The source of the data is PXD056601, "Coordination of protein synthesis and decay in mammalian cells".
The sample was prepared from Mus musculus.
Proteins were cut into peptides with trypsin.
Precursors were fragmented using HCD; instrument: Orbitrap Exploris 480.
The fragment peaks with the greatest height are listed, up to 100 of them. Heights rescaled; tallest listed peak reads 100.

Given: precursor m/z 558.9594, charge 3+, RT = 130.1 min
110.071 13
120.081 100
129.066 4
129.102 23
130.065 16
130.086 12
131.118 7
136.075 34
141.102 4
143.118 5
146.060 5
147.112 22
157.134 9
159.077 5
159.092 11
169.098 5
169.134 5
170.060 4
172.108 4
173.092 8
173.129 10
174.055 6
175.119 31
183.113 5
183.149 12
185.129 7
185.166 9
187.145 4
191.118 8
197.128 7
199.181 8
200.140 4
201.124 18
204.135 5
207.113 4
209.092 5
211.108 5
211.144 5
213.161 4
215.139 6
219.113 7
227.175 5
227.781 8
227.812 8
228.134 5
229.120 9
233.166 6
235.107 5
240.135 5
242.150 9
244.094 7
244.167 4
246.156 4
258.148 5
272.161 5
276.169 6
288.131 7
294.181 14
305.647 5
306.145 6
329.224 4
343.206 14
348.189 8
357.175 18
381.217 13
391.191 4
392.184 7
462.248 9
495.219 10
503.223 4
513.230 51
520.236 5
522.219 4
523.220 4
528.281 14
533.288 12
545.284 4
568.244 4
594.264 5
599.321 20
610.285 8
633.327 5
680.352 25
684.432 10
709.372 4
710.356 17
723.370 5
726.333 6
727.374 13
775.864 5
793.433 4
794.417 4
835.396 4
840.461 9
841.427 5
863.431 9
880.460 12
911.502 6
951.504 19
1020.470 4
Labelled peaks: 120.081 [Imm-F], 129.102 [y1-18], 130.086 [y1-17], 136.075 [Imm-Y], 147.112 [y1], 242.150 [b2], 276.169 [y2-18], 288.131 [internal AFS-18], 294.181 [y2], 306.145 [internal AFS], 357.175 [b3], 381.217 [y3], 392.184 [internal DLY], 520.236 [internal QDLY], 523.220 [internal DLYM], 528.281 [y4], 599.321 [y5], 633.327 [b5], 709.372 [y6-18], 710.356 [y6-17], 727.374 [y6], 835.396 [b7], 840.461 [y7], 911.502 [y8]
Interpretation: LQDLYMALQAFSFK
Certainty: confident, 99%
PTMs: none | Calculated mass: 1673.8487 Da | Error: +4.6 ppm | Bonds covered: 11 of 13 | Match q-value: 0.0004 | From protein: ATP-dependent RNA helicase DHX29 (Dhx29, Q6PGC1) | Taxon: Mus musculus | Measured neutral mass: 1673.856 Da | Residues the ladder does not order: L1-Q2, L4-Y5